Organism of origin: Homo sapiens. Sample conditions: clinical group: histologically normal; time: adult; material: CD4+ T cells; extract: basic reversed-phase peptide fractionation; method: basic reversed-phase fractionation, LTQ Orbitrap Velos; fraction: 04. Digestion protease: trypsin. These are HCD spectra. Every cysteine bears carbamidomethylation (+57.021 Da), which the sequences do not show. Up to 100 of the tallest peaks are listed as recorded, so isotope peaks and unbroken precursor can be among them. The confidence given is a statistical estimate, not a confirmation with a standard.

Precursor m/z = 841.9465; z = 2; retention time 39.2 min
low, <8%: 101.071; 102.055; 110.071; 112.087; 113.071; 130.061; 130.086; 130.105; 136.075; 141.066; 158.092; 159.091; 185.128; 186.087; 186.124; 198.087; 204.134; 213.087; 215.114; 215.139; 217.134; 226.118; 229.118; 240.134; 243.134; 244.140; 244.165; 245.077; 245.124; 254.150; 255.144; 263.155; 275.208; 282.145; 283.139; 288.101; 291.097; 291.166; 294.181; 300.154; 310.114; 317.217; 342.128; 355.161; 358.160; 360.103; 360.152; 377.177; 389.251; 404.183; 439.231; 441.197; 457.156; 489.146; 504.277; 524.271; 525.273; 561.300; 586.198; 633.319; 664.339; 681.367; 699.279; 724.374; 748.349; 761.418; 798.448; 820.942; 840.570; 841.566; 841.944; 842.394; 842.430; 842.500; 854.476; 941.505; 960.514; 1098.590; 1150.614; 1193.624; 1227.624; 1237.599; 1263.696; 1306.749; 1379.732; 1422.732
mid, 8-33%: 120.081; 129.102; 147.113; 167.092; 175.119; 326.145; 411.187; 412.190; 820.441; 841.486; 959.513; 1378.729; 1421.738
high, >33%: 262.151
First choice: (carb)-PGQLERPTSLALDSR (confidence 99%)
PTMs: carbamylation on the N-terminus
Elemental formula: C70H119N23O25
Calculated mass: 1681.8747 Da
Cleavages seen: 11 of 14
Taxon: Homo sapiens
Order not fixed by the main ion series: E5-R6, P7-T8, S9-L10
Fragment matches: 175.119: y1, 262.151: y2, 377.177: y3, 561.300: y5, 761.418: y7, 959.513: y9, 141.066: b1, 198.087: b2, 326.145: b3, 439.231: b4, 724.374: b6, 1193.624: b11, 1421.738: b13, 158.092: y1-NH3, 244.140: y2-H2O, 245.124: y2-NH3, 360.152: y3-NH3, 941.505: y9-H2O, 1098.590: y10-NH3, 1227.624: y11-NH3, 113.071: a1, 841.944: precursor²⁺, 185.128: int(LA), 186.087: int(GQ), 215.139: int(LE-CO), 229.118: int(LD), 243.134: int(LE), 300.154: int(ALD), 101.071: immonium Q, 102.055: immonium E, 112.087: immonium R-NH3, 263.155: y2 iso1, 960.514: y9 iso1, 1422.732: b13 iso1